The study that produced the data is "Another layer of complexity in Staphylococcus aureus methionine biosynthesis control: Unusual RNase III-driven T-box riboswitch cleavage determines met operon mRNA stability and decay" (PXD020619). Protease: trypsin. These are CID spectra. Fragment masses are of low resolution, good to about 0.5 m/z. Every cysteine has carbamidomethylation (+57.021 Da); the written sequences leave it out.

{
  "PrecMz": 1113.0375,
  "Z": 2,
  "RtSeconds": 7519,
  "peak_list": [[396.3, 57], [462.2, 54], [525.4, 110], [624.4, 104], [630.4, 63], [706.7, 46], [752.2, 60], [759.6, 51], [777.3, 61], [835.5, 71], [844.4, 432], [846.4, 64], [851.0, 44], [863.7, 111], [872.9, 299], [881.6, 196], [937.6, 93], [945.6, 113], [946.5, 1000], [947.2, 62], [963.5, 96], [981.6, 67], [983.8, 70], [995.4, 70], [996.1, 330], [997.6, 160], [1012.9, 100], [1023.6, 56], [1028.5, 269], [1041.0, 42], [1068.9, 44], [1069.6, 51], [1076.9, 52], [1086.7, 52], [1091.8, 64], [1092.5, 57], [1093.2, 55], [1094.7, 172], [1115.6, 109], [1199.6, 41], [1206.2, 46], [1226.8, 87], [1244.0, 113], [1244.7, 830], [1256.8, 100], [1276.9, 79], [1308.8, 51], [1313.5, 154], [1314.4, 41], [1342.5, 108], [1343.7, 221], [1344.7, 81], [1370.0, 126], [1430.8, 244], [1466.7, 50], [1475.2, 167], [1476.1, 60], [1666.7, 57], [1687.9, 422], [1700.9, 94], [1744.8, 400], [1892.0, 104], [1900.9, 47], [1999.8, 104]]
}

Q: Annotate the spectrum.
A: 946.5 [y17++], 1244.7 [y11], 844.4 [y15++], 1687.9 [y15], 1744.8 [y16], 996.1 [y18++], 872.9 [y16++], 1028.5 [y9], 1430.8 [y13], 1343.7 [y12], 881.6 [y8], 525.4 [y5], 1115.6 [y10], 624.4 [y6], 1999.8 [b18], 1892.0 [y17], 963.5 [b9-H2O], 1700.9 [b15], 937.6 [y17-H2O++], 1344.7 [b12], 835.5 [y15-H2O++], 981.6 [b9], 777.3 [b7-H2O], 1092.5 [b10-H2O], 396.3 [y4], 1069.6 [y19++], 1900.9 [b17]

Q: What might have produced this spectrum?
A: SFVFGPCSVESFEQVEAVAK[Label:13C(6)15N(2)]
Certainty: 99%

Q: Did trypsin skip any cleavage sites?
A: Count: 0.

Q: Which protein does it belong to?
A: DAHP synthetase-chorismate mutase (NWMN_1630, A0A0H3K927), residues 120 to 139.